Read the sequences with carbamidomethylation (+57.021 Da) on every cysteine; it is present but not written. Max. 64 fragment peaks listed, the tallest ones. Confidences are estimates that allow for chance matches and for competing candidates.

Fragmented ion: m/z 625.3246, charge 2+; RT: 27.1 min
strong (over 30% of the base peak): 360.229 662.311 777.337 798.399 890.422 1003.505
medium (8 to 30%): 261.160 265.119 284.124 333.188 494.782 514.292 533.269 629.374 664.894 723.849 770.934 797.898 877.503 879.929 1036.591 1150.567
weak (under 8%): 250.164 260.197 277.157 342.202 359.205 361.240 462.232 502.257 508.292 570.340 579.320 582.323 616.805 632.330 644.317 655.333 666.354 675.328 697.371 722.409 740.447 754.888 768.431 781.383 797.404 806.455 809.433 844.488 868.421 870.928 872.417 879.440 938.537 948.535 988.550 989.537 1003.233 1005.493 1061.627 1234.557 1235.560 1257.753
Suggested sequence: VFLLDEAESAR [0.99]
Molecular formula: C55H88N14O19
Monoisotopic mass: 1248.6350 Da
Bond coverage: 8 of 10
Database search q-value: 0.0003
Source protein: Helicase HerA central domain-containing protein (MXAN_4539, Q1D3R6)
Position in protein: 262-272
Species: Myxococcus xanthus
Observed mass: 1248.635 Da
Peptide ends: one end was not made by the enzyme
Residues the ladder does not order: S9-R11
Marked peaks: {"internal FL": 261.160, "y3+": 333.188, "internal LLD": 342.202, "b3+": 360.229, "y4+": 462.232, "y9++": 502.257, "y5+": 533.269, "y6+": 662.311, "y7+": 777.337, "y8-H2O+": 872.417, "y8+": 890.422, "y9+": 1003.505, "y10+": 1150.567}

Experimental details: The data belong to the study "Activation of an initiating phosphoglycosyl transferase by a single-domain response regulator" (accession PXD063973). Species of origin: Myxococcus xanthus DK 1622. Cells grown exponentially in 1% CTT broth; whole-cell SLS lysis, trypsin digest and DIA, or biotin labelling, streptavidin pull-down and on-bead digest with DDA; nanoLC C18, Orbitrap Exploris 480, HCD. Proteolytic enzyme: trypsin. Precursors were fragmented using HCD; instrument: Orbitrap Exploris 480.